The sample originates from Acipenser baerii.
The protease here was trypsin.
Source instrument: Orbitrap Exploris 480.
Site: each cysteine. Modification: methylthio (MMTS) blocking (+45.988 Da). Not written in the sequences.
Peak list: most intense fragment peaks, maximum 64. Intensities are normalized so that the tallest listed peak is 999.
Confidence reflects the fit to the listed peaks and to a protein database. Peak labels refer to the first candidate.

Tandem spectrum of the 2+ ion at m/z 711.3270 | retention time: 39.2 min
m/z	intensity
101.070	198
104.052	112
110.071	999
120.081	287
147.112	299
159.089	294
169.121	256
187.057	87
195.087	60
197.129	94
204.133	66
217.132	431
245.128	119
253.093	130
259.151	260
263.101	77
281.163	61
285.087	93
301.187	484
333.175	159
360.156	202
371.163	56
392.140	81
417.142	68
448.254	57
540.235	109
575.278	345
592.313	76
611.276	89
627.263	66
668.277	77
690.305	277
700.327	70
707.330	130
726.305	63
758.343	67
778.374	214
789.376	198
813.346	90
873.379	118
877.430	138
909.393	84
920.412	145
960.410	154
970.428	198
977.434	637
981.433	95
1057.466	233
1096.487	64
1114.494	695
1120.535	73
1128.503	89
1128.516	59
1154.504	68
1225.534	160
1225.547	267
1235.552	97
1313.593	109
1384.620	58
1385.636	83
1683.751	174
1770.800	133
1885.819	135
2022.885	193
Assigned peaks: 147.112 y1+ +K | 204.133 y2+ +G | 301.187 y3+ +P | 448.254 y4+ +F | 592.313 y6+ +GS | 707.330 y7+ +D | 778.374 y8+ +A | 877.430 y9+ +V | 1120.535 y11+ +DQ | 1235.552 y12+ +D | 417.142 b3+ +WDD | 575.278 y6-NH3+ | 690.305 y7-NH3+ | 101.070 immonium Q | 120.081 immonium F | 159.089 immonium W
Assignment: WDDQVADGSFPGK (90%)
Modified residues: none; Theoretical neutral mass: 1420.6259 Da; Intensity explained: 28%; Protein match: Cytochrome c oxidase subunit (Cox6b1, A0AAD8FRN8); Location: 73-85; Measured neutral mass: 1420.639 Da; Residues whose order the peaks leave open: G8-S9